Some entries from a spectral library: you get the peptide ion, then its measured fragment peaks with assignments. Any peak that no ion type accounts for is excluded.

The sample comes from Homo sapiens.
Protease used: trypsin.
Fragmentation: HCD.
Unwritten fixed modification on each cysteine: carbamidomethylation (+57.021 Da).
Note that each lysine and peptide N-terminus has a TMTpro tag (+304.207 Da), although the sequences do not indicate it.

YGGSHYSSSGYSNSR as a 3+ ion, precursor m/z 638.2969
110.0714 100 H immonium
112.0871 2 R-NH3 immonium
136.0756 22 Y immonium
158.0923 3 y1-NH3+
175.1191 7 y1+
202.0830 2 internal-SN
223.1071 2 internal-YS-CO
245.1242 3 y2-NH3+
251.1027 2 internal-YS
262.1511 2 y2+
273.1353 3 internal-HY-CO
301.1299 3 internal-HY
305.2159 1 intact tag
359.1671 2 y3-NH3+
376.1941 1 y3+
388.1631 1 internal-SHY
394.7040 7 b5-H2O++
403.7108 17 b5++
440.2842 1 a1+
446.1988 2 y4-NH3+
463.2260 4 y4+
468.2794 4 b1+
485.2395 4 b6++
519.7512 4 b7-H2O++
525.3016 2 b2+
528.7584 4 b7++
582.3215 13 b3+
626.2903 3 y5+
641.3587 14 a4+
651.3441 13 b4-H2O+
669.3541 56 b4+
683.3105 8 y6+
770.3422 12 y7+
778.4152 3 a5+
806.4136 7 b5+
839.3605 2 y8-H2O+
857.3730 21 y8+
926.3918 5 y9-H2O+
944.4053 48 y9+
1089.4561 3 y10-H2O+
1107.4675 22 y10+
1244.5222 2 y11+
1445.5917 2 y14+
1446.6055 3 y14+ iso1
Certainty: almost certain

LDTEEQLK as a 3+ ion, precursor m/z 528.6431
213.0865 3 internal-TE-H2O
231.0972 4 internal-TE
240.0975 15 internal-EQ-H2O
241.0816 10 internal-EE-H2O
258.1083 4 internal-EQ
259.0922 3 internal-EE
282.7055 2 y2++
305.2151 13 intact tag
390.3040 4 a1+
418.2992 19 b1+
451.3203 100 y1+
533.3256 43 b2+
564.4042 45 y2+
606.3777 5 a3+
616.3622 21 b3-H2O+
634.3729 40 b3+
674.4491 2 y3-H2O+
675.4368 13 y3-NH3+
692.4626 7 y3+
735.4200 12 a4+
745.4044 5 b4-H2O+
763.4150 59 b4+
864.4628 6 a5+
892.4575 23 b5+
992.5236 3 a6+
1020.5161 7 b6+
Certainty: almost certain

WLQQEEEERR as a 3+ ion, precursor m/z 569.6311
112.0869 26 R-NH3 immonium
158.0921 9 y1-NH3+
159.0914 46 W immonium
166.1134 64 y2++
175.1187 100 y1+
230.6346 14 y3++
295.1562 7 y4++
305.2149 17 intact tag
314.1921 11 y2-NH3+
331.2198 18 y2+
359.6770 13 y5++
443.2346 12 y3-NH3+
460.2639 11 y3+
463.3005 23 a1+
491.2945 90 b1+
543.7452 8 y8-NH3++
563.9546 9 precursor-NH3+++
572.2762 14 y4-NH3+
576.3836 8 a2+
604.3779 56 b2+
608.7976 11 y9++
701.3217 17 y5-NH3+
718.3452 13 y5+
732.4368 30 b3+
830.3620 21 y6-NH3+
847.3897 11 y6+
958.4221 25 y7-NH3+
1086.4771 26 y8-NH3+
1103.5073 8 y8+
1199.5602 27 y9-NH3+
1216.5920 8 y9+
Certainty: almost certain

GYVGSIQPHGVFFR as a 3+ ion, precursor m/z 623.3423
110.0712 28 H immonium
120.0807 10 F immonium
136.0754 7 Y immonium
158.0921 3 y1-NH3+
175.1187 18 y1+
195.0873 5 internal-HG
207.1236 8 internal-PH-CO
235.1186 19 internal-PH
292.1403 5 internal-PHG
294.1557 4 internal-HGV
304.1644 3 internal-GVF
305.1603 6 y2-NH3+
322.1871 4 y2+
362.2369 9 b1+
381.7055 22 y6++
391.2080 5 internal-PHGV
430.2318 4 y7++
452.2293 4 y3-NH3+
469.2546 9 y3+
485.7491 6 y8-NH3++
497.3054 8 a2+
525.3002 46 b2+
538.2754 3 internal-PHGVF
568.3221 7 y4+
596.3741 4 a3+
625.3426 47 y5+
681.3896 40 b4+
685.3431 4 internal-PHGVFF
740.4268 15 a5+
745.3708 5 y6-NH3+
750.4111 33 b5-H2O+
762.4020 26 y6+
768.4214 73 b5+
842.4303 8 y7-NH3+
853.5118 9 a6+
859.4549 100 y7+
863.4952 8 b6-H2O+
881.5054 15 b6+
970.4879 14 y8-NH3+
987.5131 13 y8+
1009.5647 9 b7+
1100.5968 3 y9+
1187.6273 3 y10+
1227.6277 3 y11-NH3+
1244.6497 11 y11+
1343.7191 4 y12+
Certainty: almost certain

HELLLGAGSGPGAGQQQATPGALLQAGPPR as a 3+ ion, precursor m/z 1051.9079
155.0812 9 internal-GP
175.1186 4 y1+
186.0870 4 internal-GQ
212.1027 4 internal-GPG
226.1183 9 internal-PGA
255.1448 4 y2-NH3+
257.1241 7 internal-QQ
283.1399 7 internal-GPGA
286.1624 5 b2++
339.2023 4 internal-PGAL
342.7043 12 b3++
352.1974 7 y3-NH3+
369.2242 10 y3+
399.2463 11 b4++
411.1981 8 internal-PGAGQ
414.2799 4 a1+
426.2452 14 y4+
442.2743 15 b1+
484.2990 11 b6++
497.2821 12 y5+
519.8174 5 b7++
539.2563 6 internal-PGAGQQ
548.3280 6 b8++
571.3168 26 b2+
611.3492 9 b10-H2O++
620.3544 4 b10++
625.3403 12 y6+
656.4062 5 a3+
684.4007 37 b3+
697.3921 6 b12++
738.4240 12 y7+
769.4905 7 a4+
797.4844 45 b4+
851.5081 9 y8+
910.5689 34 b5+
922.5455 4 y9+
967.5906 19 b6+
979.5666 9 y10+
1038.6272 19 b7+
1059.5951 4 y11-NH3+
1076.6182 100 y11+
1095.6492 9 b8+
1164.6702 5 b9-H2O+
1177.6665 24 y12+
1182.6802 7 b9+
1221.6910 6 b10-H2O+
1239.7018 9 b10+
1248.7032 25 y13+
1359.7426 5 y14-NH3+
1376.7623 13 y14+
1377.7645 13 y14+ iso1
1487.7993 4 y15-NH3+
1504.8199 7 y15+
1505.8220 8 y15+ iso1
1689.9009 5 y17+
1690.9021 6 y17+ iso1
Certainty: almost certain